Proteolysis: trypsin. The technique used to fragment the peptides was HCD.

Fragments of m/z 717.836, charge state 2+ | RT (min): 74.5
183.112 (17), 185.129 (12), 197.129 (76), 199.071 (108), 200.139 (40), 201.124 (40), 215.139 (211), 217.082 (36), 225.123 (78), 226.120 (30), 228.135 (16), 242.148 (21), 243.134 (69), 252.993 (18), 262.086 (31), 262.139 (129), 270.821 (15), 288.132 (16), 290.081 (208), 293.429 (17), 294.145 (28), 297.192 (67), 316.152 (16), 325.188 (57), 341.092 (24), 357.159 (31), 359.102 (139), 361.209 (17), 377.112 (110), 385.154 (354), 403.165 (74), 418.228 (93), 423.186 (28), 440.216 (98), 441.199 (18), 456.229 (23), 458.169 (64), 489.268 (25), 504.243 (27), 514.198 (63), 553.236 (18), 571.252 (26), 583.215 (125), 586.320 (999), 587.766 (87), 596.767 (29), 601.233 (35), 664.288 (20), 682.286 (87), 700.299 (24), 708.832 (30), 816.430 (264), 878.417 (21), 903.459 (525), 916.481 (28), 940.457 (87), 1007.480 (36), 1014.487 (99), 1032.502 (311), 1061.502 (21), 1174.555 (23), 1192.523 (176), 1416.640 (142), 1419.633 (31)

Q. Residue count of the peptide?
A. Residues: 13.

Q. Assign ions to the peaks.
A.
262.139 → y2 +DK
361.209 → y3 +V
418.228 → y4 +G
489.268 → y5 +A
586.320 → y6 +P
816.430 → y8 +VM
903.459 → y9 +S
1032.502 → y10 +Q[Deamidated]
1192.523 → y11 +C[Carbamidomethyl]
596.767 → y11(2+)
243.134 → b2 +EL
403.165 → b3 +C[Carbamidomethyl]
1014.487 → y10-18
587.766 → y11-18(2+)
225.123 → b2-18
385.154 → b3-18
514.198 → b4-18
601.233 → b5-18
700.299 → b6-18
215.139 → a2
708.832 → precursor-18(2+)
199.071 → Q[Deamidated]S-18 internal
217.082 → Q[Deamidated]S internal
226.120 → PAG internal
228.135 → AGV internal
262.086 → C[Carbamidomethyl]Q[Deamidated]-28 internal
290.081 → C[Carbamidomethyl]Q[Deamidated] internal
316.152 → Q[Deamidated]SV internal
325.188 → PAGV internal
357.159 → MPAG internal
359.102 → C[Carbamidomethyl]Q[Deamidated]S-18 internal
377.112 → C[Carbamidomethyl]Q[Deamidated]S internal
440.216 → PAGVD internal

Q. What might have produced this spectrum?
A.
- ELC[Carbamidomethyl]Q[Deamidated]SVMPAGVDK (prob. 99%)

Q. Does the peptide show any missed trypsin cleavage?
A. It has none.